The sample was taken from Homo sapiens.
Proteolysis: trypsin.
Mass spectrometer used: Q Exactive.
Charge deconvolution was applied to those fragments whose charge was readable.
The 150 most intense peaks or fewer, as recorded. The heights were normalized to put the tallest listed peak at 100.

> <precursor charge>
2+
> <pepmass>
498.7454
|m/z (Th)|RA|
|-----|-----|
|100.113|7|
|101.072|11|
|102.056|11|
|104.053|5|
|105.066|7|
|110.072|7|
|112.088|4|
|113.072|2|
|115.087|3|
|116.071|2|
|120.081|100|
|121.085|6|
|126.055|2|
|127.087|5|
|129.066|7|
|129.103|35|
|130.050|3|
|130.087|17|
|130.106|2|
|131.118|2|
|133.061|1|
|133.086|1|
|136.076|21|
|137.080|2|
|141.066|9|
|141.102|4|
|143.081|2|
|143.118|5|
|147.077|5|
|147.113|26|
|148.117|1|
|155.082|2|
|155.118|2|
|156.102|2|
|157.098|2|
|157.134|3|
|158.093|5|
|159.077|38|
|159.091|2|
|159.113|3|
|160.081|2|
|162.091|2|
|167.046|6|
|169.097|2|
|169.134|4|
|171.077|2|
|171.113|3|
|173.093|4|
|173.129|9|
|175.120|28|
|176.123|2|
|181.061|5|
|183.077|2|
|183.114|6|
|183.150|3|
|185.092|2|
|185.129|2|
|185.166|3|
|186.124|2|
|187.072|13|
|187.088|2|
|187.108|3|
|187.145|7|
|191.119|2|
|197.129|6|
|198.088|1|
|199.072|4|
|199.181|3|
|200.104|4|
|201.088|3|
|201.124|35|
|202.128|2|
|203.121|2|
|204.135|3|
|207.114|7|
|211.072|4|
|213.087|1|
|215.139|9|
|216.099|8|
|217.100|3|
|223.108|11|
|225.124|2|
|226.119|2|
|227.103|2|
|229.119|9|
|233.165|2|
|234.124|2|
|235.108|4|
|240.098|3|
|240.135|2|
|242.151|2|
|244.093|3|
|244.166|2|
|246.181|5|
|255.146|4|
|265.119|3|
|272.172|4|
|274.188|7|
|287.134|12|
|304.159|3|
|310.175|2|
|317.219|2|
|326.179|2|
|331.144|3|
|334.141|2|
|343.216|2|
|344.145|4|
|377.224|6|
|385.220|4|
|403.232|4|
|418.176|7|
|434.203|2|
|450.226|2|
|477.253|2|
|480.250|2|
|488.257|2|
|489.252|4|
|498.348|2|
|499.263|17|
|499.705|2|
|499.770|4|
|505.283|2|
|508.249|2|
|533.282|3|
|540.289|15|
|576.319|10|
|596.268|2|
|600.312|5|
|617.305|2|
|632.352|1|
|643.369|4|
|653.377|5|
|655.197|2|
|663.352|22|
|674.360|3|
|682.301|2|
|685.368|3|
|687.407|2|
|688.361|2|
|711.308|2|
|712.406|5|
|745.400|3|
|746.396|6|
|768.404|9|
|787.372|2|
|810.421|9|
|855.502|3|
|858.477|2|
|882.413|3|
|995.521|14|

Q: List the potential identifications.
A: DAFSAQMVK (confidence 0.99)

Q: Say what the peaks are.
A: imm F 120.081; a2 159.077; y1-18 129.103; y1 147.113; y6 663.352; y1-17 130.087; b2 187.072; internal SAQ 287.134; imm Q 101.072; y5 576.319; y7 810.421; internal SAQM 418.176; imm F isotope 121.085; y3 377.224; y2 246.181; imm M 104.053; internal AQM 331.144; y4-17 488.257; a2 isotope 160.081; b3 334.141; y4 505.283; internal FSAQ 434.203; y1-18 isotope 130.106; y1 isotope 148.117

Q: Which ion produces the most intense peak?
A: You are looking at imm F at m/z 120.081, which corresponds to the immonium ion of phenylalanine.

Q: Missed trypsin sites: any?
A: Count: 0.